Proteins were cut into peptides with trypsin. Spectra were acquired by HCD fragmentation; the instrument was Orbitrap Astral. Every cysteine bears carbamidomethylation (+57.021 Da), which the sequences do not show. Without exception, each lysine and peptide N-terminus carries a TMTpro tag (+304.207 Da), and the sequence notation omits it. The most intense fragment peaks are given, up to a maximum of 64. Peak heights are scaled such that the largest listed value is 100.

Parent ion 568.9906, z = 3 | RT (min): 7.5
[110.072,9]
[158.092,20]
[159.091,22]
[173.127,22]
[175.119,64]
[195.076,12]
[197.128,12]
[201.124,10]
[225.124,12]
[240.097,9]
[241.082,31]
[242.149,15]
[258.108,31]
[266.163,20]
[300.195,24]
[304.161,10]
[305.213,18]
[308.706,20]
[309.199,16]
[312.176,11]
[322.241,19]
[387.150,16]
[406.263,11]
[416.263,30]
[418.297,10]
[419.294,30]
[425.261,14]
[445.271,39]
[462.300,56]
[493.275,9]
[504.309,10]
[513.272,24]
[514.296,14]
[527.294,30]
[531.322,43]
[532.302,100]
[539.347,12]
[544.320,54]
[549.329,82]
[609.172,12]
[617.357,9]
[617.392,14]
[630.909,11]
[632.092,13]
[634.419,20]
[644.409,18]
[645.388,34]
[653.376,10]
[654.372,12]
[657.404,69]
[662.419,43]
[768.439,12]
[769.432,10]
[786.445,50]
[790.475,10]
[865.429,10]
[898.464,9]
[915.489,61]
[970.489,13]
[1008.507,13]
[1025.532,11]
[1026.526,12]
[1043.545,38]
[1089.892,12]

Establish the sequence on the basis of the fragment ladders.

The neutral mass of the precursor (m/z 568.9906, 3+) is 1703.950 Da.

y series, C-terminal residue first, counted from water plus a proton (19.018):
y1 175.119: +156.101 = R
y3 416.263: +241.144 = possibly L/I + Q (order not shown)
y4 544.320: +128.057 = Q
y5 657.404: +113.084 = L/I
y6 786.445: +129.041 = E
y7 915.489: +129.044 = E
y8 1043.545: +128.056 = Q
Delta mass, final y ion to intact peptide (MH+): 661.41 = a stretch that the mass alone does not identify

From a start of one proton (1.007), the b ions read from the N-terminal end:
b1 462.300: +461.293 = R(+0.98) with the terminal +304.21
b2 549.329: +87.029 = S
b3 662.419: +113.090 = L/I
b4 790.475: +128.056 = Q

That gives R(+0.98)SLQEELQ[241.144]R; these steps do not settle the rest. Mass does not tell L from I, so L stands for either.

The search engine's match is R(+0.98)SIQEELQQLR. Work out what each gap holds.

- QL: calculated 241.143, observed 241.144
Whole peptide: calculated 1703.949 Da, measured 1703.950.

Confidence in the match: 90%
What each peak is: 175.119 y1, 416.263 y3, 544.320 y4, 657.404 y5, 786.445 y6, 915.489 y7, 1043.545 y8, 462.300 b1, 549.329 b2, 662.419 b3, 790.475 b4, 158.092 y1-17, 527.294 y4-17, 768.439 y6-18, 898.464 y7-17, 1025.532 y8-18, 1026.526 y8-17, 513.272 y8-18(2+), 531.322 b2-18, 532.302 b2-17, 266.163 b2-18(2+), 644.409 b3-18, 645.388 b3-17, 634.419 a3, 173.127 int SI-28, 201.124 int SI, 240.097 int QE-18, 242.149 int IQ, 258.108 int QE, 387.150 int QEE, 305.213 cleaved tag